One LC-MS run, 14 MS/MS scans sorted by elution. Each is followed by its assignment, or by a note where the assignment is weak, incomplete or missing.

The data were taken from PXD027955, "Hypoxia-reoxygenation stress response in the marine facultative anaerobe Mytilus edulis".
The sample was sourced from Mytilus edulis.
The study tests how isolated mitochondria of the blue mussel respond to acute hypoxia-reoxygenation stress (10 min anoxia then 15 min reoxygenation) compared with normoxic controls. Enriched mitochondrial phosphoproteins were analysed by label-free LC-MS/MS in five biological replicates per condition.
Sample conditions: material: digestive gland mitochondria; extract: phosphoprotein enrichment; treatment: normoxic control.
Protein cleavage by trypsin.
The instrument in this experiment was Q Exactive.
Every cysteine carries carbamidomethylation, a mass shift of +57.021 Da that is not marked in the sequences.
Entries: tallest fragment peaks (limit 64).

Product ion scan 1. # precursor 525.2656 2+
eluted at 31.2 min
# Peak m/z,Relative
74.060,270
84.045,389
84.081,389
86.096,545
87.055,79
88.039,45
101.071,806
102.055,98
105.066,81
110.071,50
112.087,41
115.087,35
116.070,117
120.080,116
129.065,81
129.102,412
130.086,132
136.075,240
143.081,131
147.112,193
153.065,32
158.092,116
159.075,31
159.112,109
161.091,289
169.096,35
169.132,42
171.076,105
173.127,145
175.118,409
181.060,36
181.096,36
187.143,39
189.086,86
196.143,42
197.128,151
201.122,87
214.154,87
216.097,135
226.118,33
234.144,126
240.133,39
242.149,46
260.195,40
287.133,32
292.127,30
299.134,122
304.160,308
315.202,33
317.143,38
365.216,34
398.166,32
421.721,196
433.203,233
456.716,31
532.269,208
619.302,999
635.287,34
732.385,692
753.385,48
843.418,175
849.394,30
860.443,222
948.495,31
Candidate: TSQLSVEER via the M+1 peak (confident)
Modified residues: none; Matched intensity: 68%
Assignments:
74.06	a1
84.05	immonium E-H2O
86.10	immonium L/I
101.07	immonium Q
102.06	immonium E
112.09	immonium R-NH3
158.09	y1-NH3
161.09	a2
171.08	b2-H2O
173.13	LS-CO internal
175.12	y1
189.09	b2
201.12	LS internal
214.15	QL-CO internal
216.10	SQ internal
242.15	QL internal
287.13	y2-NH3
299.13	b3-H2O
304.16	y2
317.14	b3
421.72	y7-H2O^2
433.20	y3
532.27	y4
619.30	y5
732.39	y6
843.42	y7-NH3
860.44	y7

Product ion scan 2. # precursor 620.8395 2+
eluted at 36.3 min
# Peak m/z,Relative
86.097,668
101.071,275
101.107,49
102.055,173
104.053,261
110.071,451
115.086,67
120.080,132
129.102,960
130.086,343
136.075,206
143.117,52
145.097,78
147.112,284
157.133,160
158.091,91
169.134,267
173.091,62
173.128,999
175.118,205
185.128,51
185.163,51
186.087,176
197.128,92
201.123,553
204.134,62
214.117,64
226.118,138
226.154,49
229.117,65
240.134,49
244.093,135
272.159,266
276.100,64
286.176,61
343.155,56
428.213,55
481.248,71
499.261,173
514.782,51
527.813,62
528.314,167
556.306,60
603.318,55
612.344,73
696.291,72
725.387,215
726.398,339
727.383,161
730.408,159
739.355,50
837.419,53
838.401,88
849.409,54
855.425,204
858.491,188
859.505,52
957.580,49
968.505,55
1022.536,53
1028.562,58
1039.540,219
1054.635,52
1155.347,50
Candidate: TVAIQDIHTNK via the M+1 peak (confident)
Modified residues: none; Matched intensity: 61%
Assignments:
86.10	immonium L/I
101.07	immonium Q
101.11	immonium K
110.07	immonium H
129.10	y1-H2O
130.09	y1-NH3
147.11	y1
157.13	AI-CO internal
173.13	a2
185.13	AI internal
201.12	b2
229.12	DI internal
244.09	QD internal
272.16	b3
428.21	y7^2
481.25	y4-H2O
499.26	y4
612.34	y5
727.38	y6
837.42	y7-H2O
838.40	y7-NH3
855.43	y7
968.51	y8
1022.54	y9-NH3
1039.54	y9

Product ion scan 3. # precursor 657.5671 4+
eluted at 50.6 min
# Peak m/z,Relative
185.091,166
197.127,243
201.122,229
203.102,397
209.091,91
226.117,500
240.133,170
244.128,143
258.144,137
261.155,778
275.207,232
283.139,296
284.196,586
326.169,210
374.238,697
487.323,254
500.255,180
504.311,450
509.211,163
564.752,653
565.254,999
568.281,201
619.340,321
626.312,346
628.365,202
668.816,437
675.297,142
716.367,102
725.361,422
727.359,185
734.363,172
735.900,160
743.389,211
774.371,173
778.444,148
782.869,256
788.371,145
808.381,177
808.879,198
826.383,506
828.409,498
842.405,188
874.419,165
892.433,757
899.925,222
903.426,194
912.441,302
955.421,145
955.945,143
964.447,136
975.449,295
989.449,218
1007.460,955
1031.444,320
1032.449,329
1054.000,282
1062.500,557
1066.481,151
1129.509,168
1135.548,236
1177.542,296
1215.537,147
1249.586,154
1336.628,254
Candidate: TTGDKPVEFSDLSNKN[+0.9840]GTDDTQKK via the M+1 peak (fairly confident)
Modified residues: deamidation on N16; Matched intensity: 51%
Assignments:
185.09	b2-H2O
197.13	PV internal
201.12	LS internal
203.10	b2
244.13	DK internal
275.21	y2
326.17	PVE internal
504.31	y4
568.28	y10^2
619.34	y5
668.82	y12^2
675.30	PVEFSD internal
716.37	y6-H2O
725.36	y13^2
734.36	y6
774.37	y14-NH3^2
782.87	y14^2
826.38	y15^2
828.41	b8
842.41	y23^3
874.42	y8-H2O
892.43	y8
899.93	y16^2
955.95	y17-NH3^2
964.45	y17^2
989.45	y9-H2O
1007.46	y9
1054.00	y19-NH3^2
1062.50	b10
1135.55	y10
1177.54	b11
1249.59	y11
1336.63	y12

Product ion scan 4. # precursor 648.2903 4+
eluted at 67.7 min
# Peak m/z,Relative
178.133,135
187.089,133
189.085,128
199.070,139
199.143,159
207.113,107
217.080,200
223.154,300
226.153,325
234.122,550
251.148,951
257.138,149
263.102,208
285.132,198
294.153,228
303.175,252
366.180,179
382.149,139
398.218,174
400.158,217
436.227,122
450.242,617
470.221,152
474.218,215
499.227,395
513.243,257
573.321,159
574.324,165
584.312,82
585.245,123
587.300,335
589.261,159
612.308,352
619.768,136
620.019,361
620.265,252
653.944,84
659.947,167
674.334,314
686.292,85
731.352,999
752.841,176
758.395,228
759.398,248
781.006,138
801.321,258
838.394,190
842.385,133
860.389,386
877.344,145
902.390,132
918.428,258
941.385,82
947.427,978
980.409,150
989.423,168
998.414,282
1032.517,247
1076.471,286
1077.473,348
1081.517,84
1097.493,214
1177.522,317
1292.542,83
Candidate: IHFDVPKEDDTDTESEGSHFQR via the M+1 peak (confident)
Modified residues: none; Matched intensity: 73%
Assignments:
189.09	DT-CO internal
199.07	DT-H2O internal
217.08	DT internal
223.15	a2
226.15	PK internal
251.15	b2
257.14	HF-CO internal
263.10	FD internal
285.13	HF internal
294.15	y4^2
303.18	y2
366.18	y6^2
398.22	b3
400.16	HFD internal
450.24	y3
470.22	PKED internal
474.22	y8^2
499.23	HFDV internal
513.24	b4
584.31	a5
585.25	PKEDD internal
587.30	y4
589.26	y10^2
612.31	b5
619.77	y21^4
620.02	y21^4 isotope
620.27	b16^3
659.95	y17^3
674.33	y5
686.29	PKEDDT internal
731.35	y6
842.39	y7-H2O
860.39	y7
947.43	y8
980.41	y17-H2O^2
989.42	y17^2
1076.47	y9
1077.47	y9 isotope
1081.52	b9
1177.52	y10
1292.54	y11

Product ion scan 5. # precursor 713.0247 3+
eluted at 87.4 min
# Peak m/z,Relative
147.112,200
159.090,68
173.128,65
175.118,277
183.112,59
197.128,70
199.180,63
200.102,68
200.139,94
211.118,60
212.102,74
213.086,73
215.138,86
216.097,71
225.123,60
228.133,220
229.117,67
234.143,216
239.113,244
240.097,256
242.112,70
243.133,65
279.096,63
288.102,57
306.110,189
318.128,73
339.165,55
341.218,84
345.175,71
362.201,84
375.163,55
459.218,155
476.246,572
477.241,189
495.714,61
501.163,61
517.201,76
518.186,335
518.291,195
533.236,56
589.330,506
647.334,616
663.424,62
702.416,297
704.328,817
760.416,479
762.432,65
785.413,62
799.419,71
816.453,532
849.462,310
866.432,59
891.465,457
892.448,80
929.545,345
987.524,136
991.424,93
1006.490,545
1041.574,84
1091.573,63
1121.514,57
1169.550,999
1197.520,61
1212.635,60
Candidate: ASM[+15.9949]LNTDSATAQLNLINQSK via the M+1 peak (confident)
Modified residues: oxidation on M3; Matched intensity: 29%
Assignments:
147.11	y1
234.14	y2
242.11	b3-CH4SO
288.10	b3-H2O
306.11	b3
341.22	LNL internal
345.18	y3-NH3
362.20	y3
459.22	y4-NH3
476.25	y4
533.24	b5
589.33	y5
702.42	y6
816.45	y7
929.55	y8

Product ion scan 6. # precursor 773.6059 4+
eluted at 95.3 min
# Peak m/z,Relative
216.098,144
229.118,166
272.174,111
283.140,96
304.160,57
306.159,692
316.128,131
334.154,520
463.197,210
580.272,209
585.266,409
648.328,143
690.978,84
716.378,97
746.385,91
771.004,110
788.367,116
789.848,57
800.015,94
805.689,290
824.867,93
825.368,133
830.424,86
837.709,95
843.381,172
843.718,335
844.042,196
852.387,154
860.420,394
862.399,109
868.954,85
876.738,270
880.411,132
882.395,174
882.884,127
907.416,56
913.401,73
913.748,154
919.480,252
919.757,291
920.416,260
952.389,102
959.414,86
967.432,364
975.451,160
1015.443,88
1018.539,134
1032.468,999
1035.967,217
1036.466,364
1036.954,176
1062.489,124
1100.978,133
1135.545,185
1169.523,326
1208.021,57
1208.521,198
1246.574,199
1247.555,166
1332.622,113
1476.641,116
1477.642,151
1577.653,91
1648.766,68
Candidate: FWEVISQEHGIDATGSYHGDNSNQLER via the M+2 peak (fairly confident)
Modified residues: none; Matched intensity: 58%
Assignments:
216.10	SQ internal
229.12	EV internal
304.16	y2
306.16	a2
316.13	WE internal
334.15	b2
463.20	b3
585.27	y10^2
690.98	y19^3
746.39	y6
805.69	y22^3
824.87	y15^2
825.37	y15^2 isotope
843.38	y23^3
843.72	y23^3 isotope
860.42	y7
967.43	y18^2
975.45	y8
1015.44	y9-NH3
1032.47	y9
1035.97	y19^2
1036.47	y19^2 isotope
1169.52	y10
1208.02	y22^2
1208.52	y22^2 isotope
1476.64	y13
1477.64	y13 isotope

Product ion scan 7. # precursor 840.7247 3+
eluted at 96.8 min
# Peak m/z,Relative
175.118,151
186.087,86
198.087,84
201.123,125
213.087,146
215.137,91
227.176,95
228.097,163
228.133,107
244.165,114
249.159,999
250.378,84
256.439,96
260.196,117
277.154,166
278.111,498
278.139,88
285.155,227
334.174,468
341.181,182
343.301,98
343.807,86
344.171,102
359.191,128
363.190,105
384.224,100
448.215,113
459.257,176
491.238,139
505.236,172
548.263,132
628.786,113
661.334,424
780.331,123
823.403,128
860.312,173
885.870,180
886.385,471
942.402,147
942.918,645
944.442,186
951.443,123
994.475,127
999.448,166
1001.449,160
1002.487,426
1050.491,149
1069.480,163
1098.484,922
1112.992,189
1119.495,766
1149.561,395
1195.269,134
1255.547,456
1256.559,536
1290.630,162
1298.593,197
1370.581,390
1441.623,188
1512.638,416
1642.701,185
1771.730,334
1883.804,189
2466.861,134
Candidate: YIGSTLIEEAADGESYRDGQSEK via the M+2 peak (confident)
Modified residues: none; Matched intensity: 33%
Assignments:
249.16	a2
277.15	b2
334.17	b3
359.19	IGST internal
363.19	y3
491.24	y4
548.26	y5
885.87	y16^2
942.40	y17^2
1069.48	y9
1112.99	b21-H2O^2
1255.55	y11
1256.56	y11 isotope
1370.58	y12
1441.62	y13
1512.64	y14
1883.80	y17

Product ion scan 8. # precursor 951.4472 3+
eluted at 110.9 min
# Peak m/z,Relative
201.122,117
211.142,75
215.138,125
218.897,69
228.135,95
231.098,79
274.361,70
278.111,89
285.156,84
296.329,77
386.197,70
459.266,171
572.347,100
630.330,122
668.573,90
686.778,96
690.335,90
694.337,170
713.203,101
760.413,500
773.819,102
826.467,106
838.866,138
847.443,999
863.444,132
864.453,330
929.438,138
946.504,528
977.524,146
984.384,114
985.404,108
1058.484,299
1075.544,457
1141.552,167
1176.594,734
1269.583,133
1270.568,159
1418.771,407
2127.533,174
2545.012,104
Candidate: ITNDAREEEM[+15.9949]ENNLTEVSGMLGNLR via the M+1 peak (leaning) or ITNDAREEEM[+15.9949]EN[+0.9840]NLTEVSGMLGNLR (doubtful)
Assignments, assuming the first:
215.14	b2
228.14	NL internal
231.10	TE internal
285.16	LGN internal
459.27	y4
572.35	y5
760.41	y7
847.44	y8
929.44	b8
946.50	y9
1058.48	b9
1075.54	y10
1176.59	y11

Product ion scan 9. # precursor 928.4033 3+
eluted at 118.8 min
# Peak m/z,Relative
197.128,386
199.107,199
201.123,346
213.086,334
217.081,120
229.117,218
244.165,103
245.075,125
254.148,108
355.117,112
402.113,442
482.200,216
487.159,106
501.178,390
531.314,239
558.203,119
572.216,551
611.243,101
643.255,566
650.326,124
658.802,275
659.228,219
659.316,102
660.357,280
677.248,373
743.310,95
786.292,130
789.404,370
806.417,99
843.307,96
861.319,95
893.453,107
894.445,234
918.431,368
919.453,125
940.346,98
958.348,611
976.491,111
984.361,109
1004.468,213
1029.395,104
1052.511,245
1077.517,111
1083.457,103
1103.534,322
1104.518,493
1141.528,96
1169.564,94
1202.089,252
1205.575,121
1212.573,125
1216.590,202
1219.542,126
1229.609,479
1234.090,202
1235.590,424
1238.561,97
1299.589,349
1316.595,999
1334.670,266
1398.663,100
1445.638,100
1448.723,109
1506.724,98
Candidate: GESDGVNDVTFSEEPDWEEEGDIVK via the M+1 peak (fairly confident)
Modified residues: none; Matched intensity: 21%
Assignments:
531.31	y5
658.80	y11^2
660.36	y6
786.29	PDWEEE internal
918.43	y8
1104.52	y9
1219.54	y10
1316.60	y11
1445.64	y12

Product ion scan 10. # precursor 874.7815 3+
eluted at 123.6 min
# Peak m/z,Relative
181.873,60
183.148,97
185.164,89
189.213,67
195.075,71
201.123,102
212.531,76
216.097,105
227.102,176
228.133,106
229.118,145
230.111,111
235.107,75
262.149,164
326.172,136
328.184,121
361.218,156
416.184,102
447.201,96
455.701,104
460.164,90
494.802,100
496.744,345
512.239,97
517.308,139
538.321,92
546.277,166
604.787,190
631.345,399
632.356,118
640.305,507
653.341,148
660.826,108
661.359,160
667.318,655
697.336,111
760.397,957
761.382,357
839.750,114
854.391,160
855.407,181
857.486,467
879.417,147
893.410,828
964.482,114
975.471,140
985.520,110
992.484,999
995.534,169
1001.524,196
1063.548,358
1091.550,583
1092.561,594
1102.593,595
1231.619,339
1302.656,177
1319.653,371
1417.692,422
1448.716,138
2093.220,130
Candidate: FREAYPEVVIDAETQLENGVVSR via the M+1 peak (confident)
Modified residues: none; Matched intensity: 67%
Assignments:
201.12	EV-CO internal
227.10	PE internal
229.12	EV internal
230.11	TQ internal
235.11	AY internal
262.15	y2
326.17	PEV internal
328.18	EVV internal
361.22	y3
496.74	b8^2
517.31	y5
538.32	PEVVI internal
546.28	b9^2
631.35	y6
667.32	b5
760.40	y7
893.41	b7
964.48	a8
992.48	b8
1001.52	y9
1063.55	a9
1091.55	b9
1092.56	b9 isotope
1102.59	y10
1231.62	y11
1302.66	y12
1319.65	b11
1417.69	y13

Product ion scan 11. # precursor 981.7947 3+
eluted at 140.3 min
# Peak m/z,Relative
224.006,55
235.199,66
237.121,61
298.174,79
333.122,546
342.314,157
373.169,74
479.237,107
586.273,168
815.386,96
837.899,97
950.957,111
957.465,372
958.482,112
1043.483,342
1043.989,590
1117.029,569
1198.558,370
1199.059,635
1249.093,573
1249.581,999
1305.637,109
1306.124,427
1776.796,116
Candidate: NAM[+15.9949]ITYFGQQVVEEIMDSQRPGCPR via the M+1 peak (fairly confident)
Modified residues: oxidation on M3; Matched intensity: 66%
Assignments:
333.12	b3
479.24	y8^2
586.27	y5
950.96	y16^2
957.47	y8
1043.48	y18^2
1043.99	y18^2 isotope
1117.03	y19^2
1198.56	y20^2
1199.06	y20^2 isotope
1249.09	y21^2
1305.64	y22^2

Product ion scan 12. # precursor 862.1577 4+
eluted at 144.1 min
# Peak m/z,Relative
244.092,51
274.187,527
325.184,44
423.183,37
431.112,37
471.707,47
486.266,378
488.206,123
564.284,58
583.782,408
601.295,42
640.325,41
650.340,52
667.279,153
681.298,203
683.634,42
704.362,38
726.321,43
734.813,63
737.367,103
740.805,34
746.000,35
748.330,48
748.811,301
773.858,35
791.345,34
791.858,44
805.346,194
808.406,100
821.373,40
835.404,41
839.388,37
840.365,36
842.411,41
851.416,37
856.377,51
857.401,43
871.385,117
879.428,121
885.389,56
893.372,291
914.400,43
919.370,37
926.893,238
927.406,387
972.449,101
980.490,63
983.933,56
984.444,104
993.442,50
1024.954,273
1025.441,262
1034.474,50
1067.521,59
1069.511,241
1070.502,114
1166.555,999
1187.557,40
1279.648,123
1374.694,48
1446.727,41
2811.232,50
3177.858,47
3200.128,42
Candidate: SREDIM[+15.9949]HGFDEYLDQLTVLPPGQWDPDVR via the M+1 peak (confident)
Modified residues: oxidation on M6; Matched intensity: 63%
Assignments:
244.09	DQ internal
274.19	y2
471.71	b8^2
486.27	y4
488.21	b4
583.78	y10^2
601.30	b5
640.33	y11^2
667.28	b11^2
681.30	PPGQWD internal
748.33	b6
748.81	b12^2
805.35	b13^2
857.40	parent-H2O^4
885.39	b7
926.89	b15^2
972.45	y8
1024.95	b17-H2O^2
1025.44	b17-NH3^2
1069.51	y9
1166.56	y10
1279.65	y11

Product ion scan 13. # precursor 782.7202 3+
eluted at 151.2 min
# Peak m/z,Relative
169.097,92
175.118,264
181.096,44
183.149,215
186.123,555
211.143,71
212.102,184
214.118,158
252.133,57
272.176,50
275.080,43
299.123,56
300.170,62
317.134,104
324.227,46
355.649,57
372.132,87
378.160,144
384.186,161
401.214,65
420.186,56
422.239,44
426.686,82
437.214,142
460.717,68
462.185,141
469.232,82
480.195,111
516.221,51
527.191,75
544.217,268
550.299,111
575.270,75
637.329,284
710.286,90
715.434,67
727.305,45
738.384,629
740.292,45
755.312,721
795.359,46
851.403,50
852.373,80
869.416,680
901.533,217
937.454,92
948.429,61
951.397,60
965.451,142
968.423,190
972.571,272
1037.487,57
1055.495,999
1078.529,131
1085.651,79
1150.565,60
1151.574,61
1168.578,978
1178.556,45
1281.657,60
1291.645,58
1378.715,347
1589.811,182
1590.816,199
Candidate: NVPTANCPNPILWMTSLFDR (confident)
Modified residues: only the fixed ones; Matched intensity: 63%
Assignments:
175.12	y1
183.15	PI-CO internal
186.12	a2
211.14	PI internal
212.10	PN internal
214.12	b2
272.18	LW-CO internal
275.08	NC internal
300.17	LW internal
324.23	PIL internal
372.13	NCP internal
384.19	PTAN internal
420.19	y3-NH3
422.24	PNPI internal
437.21	y3
544.22	PTANC internal
550.30	y4
637.33	y5
851.40	y7-H2O
869.42	y7
951.40	b9-NH3
968.42	b9
1037.49	y8-H2O
1055.50	y8
1150.57	y9-H2O
1151.57	y9-H2O isotope
1168.58	y9
1178.56	b11
1281.66	y10
1291.65	b12
1378.72	y11
1589.81	y13
1590.82	y13 isotope

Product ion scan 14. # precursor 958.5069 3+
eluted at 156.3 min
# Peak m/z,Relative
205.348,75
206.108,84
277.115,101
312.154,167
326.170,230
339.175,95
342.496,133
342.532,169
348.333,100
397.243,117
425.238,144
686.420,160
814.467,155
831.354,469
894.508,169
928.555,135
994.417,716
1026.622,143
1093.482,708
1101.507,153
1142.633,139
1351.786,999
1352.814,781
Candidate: NPDVFEEYVIESVPIDVLQNLIQAK via the M+1 peak (fairly confident)
Modified residues: none; Matched intensity: 65%
Assignments:
312.15	PDV internal
326.17	PID internal
397.24	SVPI internal
425.24	VPID internal
686.42	y6
814.47	y7
831.35	b7
994.42	b8
1026.62	y9
1093.48	b9
1351.79	y12